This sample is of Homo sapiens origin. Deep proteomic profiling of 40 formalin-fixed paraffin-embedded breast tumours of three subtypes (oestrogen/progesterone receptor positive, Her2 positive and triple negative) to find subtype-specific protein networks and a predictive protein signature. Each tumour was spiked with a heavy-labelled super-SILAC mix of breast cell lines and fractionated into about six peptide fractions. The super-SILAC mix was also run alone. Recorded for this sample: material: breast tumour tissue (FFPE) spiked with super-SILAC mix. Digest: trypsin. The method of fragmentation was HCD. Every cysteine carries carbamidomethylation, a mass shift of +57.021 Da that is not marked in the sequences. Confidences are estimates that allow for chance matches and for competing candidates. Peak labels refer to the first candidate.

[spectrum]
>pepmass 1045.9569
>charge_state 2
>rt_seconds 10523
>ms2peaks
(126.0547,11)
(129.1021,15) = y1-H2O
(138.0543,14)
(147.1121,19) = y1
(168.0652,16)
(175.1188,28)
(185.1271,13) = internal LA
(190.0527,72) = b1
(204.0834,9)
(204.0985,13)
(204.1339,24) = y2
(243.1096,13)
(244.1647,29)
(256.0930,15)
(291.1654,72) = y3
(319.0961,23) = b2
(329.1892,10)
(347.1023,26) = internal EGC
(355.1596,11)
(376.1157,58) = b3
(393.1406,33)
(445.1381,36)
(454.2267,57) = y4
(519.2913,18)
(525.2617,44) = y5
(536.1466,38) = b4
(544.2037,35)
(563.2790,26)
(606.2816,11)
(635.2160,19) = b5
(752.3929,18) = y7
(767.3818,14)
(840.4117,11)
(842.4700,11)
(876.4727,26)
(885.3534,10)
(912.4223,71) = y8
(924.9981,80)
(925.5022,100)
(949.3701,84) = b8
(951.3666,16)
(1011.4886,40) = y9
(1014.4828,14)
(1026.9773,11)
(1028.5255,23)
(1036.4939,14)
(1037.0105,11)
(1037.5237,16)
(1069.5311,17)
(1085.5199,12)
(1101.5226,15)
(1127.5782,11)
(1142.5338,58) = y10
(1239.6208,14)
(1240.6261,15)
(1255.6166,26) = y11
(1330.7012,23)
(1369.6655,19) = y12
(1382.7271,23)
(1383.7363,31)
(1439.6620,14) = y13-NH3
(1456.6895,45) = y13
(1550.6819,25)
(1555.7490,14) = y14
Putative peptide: [Acetyl]-M[Oxidation]EGCVSNLMVCNLAYSGK (near certain)
Precursor error: +2.5 ppm; Protein's organism: Homo sapiens; Precursor neutral mass: 2089.899 Da; Order taken from the database: N12-L13